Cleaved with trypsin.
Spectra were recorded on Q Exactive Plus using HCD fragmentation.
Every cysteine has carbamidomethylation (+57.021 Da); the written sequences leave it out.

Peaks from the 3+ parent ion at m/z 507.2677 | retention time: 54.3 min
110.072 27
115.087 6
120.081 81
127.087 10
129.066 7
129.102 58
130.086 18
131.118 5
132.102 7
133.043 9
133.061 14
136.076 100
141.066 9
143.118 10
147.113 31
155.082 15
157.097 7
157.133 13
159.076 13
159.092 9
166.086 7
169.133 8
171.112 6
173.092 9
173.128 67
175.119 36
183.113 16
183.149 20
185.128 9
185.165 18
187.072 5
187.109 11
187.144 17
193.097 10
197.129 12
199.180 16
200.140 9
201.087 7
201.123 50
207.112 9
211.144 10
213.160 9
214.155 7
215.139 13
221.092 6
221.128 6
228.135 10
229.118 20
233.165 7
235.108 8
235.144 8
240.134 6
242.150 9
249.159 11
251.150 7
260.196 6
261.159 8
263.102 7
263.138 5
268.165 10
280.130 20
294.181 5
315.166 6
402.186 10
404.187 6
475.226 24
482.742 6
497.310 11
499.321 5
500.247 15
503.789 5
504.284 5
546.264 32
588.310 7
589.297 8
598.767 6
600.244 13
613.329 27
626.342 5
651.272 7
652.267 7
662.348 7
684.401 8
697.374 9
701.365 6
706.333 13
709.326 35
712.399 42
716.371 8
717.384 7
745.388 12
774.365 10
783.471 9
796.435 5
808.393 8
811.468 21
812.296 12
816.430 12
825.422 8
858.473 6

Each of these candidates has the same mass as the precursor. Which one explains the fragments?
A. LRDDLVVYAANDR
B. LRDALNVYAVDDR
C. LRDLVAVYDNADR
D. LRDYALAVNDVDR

A, which is LRDDLVVYAANDR.

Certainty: near certain, 99%
Assigned peaks:
immonium Y 136.076
b6 712.399
y1 175.119
y6 709.326
y5 546.264
b5 613.329
y4 475.226
b7 811.468
b4 500.247
b2-NH3 2+ 127.087
a7 783.471
y7 808.393
a6 684.401
y3 404.187